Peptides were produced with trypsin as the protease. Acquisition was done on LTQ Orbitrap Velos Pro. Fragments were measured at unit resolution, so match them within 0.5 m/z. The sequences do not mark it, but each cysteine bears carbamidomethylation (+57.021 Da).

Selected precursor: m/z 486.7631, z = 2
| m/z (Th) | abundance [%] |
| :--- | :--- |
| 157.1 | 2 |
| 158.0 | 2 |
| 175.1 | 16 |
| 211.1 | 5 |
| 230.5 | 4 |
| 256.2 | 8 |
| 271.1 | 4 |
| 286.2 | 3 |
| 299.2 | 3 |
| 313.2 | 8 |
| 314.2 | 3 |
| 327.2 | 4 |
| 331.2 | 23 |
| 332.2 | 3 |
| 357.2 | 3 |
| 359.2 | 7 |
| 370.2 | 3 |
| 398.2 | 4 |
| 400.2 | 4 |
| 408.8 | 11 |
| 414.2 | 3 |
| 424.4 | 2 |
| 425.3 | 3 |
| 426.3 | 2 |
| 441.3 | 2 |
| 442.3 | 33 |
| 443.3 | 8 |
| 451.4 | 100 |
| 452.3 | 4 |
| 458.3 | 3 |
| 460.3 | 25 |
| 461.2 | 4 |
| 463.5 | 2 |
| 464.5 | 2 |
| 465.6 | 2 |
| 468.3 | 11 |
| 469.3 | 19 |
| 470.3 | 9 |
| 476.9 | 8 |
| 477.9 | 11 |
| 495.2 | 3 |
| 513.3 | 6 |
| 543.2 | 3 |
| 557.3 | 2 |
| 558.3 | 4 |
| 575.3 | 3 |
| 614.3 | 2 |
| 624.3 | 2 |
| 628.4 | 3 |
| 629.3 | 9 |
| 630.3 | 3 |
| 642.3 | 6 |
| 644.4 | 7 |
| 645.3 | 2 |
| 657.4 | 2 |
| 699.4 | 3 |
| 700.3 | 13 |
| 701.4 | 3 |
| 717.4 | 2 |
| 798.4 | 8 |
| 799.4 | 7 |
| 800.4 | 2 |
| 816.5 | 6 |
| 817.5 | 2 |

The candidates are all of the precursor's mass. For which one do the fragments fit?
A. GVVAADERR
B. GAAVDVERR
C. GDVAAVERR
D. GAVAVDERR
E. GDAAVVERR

Best fit: A
For the b and y ions, the match counts are 16 for A, 9 for B, 11 for C, 10 for D and 9 for E.

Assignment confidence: 0.99
Fragment matches: {"y1+": 175.1, "y2+": 331.2, "y3+": 460.3, "y4+": 575.3, "y6+": 717.4, "y7+": 816.5, "y7++": 408.8, "b2+": 157.1, "b3+": 256.2, "b4+": 327.2, "b5+": 398.2, "b6+": 513.3, "b7+": 642.3, "b8+": 798.4, "y2-H2O+": 313.2, "y3-H2O+": 442.3, "y4-NH3+": 558.3, "y5-NH3+": 629.3, "y6-H2O+": 699.4, "y6-NH3+": 700.3, "b6-H2O+": 495.2, "b7-H2O+": 624.3, "a4+": 299.2, "a5+": 370.2, "a7+": 614.3, "precursor-H2O++": 477.9, "y3-H2O+ 13C": 443.3, "y3+ 13C": 461.2, "y5-NH3+ 13C": 630.3, "y6-NH3+ 13C": 701.4, "y7+ 13C": 817.5}